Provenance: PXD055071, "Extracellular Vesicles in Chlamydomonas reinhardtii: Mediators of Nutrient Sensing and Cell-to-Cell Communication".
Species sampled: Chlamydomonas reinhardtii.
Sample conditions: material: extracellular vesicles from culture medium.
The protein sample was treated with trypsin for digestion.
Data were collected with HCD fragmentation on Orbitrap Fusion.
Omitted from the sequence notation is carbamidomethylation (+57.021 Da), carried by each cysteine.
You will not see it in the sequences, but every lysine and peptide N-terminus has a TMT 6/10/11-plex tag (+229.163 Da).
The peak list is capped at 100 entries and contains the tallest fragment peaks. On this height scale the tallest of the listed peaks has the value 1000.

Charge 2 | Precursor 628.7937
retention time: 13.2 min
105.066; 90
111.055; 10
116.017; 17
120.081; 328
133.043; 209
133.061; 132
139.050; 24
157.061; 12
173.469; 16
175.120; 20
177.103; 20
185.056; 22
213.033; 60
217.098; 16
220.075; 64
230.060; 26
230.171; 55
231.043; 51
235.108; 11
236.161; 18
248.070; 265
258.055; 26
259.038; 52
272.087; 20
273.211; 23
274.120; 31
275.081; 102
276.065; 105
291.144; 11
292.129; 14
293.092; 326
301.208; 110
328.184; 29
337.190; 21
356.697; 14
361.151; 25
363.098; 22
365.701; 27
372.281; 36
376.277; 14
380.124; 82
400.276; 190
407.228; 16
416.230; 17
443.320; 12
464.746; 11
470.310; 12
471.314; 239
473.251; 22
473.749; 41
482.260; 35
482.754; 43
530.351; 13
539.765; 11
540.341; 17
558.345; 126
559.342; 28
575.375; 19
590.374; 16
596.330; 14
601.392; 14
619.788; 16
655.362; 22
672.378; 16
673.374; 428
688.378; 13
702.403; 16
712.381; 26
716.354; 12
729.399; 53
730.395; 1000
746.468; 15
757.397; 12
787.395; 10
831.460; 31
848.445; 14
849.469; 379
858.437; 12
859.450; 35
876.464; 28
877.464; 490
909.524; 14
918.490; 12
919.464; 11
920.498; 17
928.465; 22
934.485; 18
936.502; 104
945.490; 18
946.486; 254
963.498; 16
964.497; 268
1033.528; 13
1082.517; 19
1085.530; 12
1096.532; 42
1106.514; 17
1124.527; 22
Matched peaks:
- y1, 133.061
- y2, 293.092
- y3, 380.124
- b1, 301.208
- b2, 400.276
- b3, 471.314
- b4, 558.345
- b5, 673.374
- b6, 730.395
- b7, 877.464
- b8, 964.497
- b9, 1124.527
- y2-18, 275.081
- y2-17, 276.065
- y3-17, 363.098
- b4-18, 540.341
- b5-18, 655.362
- b6-18, 712.381
- b7-18, 859.450
- b8-18, 946.486
- b9-18, 1106.514
- a1, 273.211
- a2, 372.281
- a3, 443.320
- a4, 530.351
- a6, 702.403
- a7, 849.469
- a8, 936.502
- a9, 1096.532
- prec-18^2, 619.788
- int(FS-18), 217.098
- int(SC-28), 220.075
- int(SC-18), 230.060
- int(FS), 235.108
- int(SC), 248.070
- int(GFS-18), 274.120
- int(GFS), 292.129
- imm. F, 120.081
- imm. C(cam), 133.043
- intact tag, 230.171
Proposed peptides:
- AVASDGFSCN	high
Formula: C49[13C]4H82N13[15N]O19S | Calculated monoisotopic mass: 1255.5706 Da | Matched intensity: 82% | Bond coverage: 9 of 9 | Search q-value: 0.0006 | Neutral mass: 1255.573 Da | Specificity: one end was not made by the enzyme | Residues whose order the peaks leave open: none